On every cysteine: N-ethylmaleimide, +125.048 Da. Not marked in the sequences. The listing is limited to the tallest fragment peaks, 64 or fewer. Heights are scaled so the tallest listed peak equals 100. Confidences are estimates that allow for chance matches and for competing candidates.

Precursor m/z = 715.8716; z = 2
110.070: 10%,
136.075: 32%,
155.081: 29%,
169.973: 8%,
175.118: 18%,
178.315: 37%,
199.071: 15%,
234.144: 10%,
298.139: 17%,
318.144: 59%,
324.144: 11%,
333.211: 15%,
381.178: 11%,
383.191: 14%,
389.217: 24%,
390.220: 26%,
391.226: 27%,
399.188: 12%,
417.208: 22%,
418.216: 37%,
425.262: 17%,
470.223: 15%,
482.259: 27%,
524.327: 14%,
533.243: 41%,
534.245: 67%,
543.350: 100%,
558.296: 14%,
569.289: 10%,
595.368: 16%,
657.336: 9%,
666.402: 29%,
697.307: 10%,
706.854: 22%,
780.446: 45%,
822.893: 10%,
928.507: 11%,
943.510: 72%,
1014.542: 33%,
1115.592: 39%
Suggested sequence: ESVTAYNAAVLHR, probability 0.99
Modifications: none
Molecular formula: C62H99N19O20
Monoisotopic mass: 1429.7314 Da
Cleavages seen: 9 of 12
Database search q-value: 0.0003
Neutral mass: 1429.729 Da
Explained peaks: 110.070 = imm H, 136.075 = imm Y, 175.118 = y1, 199.071 = b2-18, 298.139 = b3-18, 399.188 = b4-18, 425.262 = y3, 470.223 = b5-18, 524.327 = y4, 558.296 = y10^2+, 595.368 = y5, 666.402 = y6, 706.854 = precursor-18^2+, 780.446 = y7, 943.510 = y8, 1014.542 = y9, 1115.592 = y10

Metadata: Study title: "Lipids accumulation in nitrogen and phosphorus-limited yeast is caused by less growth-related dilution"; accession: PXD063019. Species listed for the study: Yarrowia lipolytica and Rhodotorula toruloides. Digestion protease: trypsin. The fragmentation method was HCD.